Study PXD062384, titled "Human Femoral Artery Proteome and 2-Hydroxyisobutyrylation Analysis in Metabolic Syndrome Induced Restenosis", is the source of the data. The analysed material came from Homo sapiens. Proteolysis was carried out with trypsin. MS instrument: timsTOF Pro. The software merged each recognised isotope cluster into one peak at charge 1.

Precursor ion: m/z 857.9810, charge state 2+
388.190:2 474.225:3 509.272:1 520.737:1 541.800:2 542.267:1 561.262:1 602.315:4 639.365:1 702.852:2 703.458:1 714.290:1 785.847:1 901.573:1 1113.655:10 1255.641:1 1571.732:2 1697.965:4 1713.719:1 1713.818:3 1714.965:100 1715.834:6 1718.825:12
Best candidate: DKTEKPDTVQLLTVK
Certainty: probable
Modified residues: none
Calculated mass: 1713.9513 Da
Share of listed intensity explained: 73%
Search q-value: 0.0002
Species: Homo sapiens
Neutral mass: 1713.947 Da
Peak assignments: [(474.225, "b4+"), (602.315, "b5+"), (901.573, "y8+"), (1113.655, "y10+"), (1714.965, "precursor+")]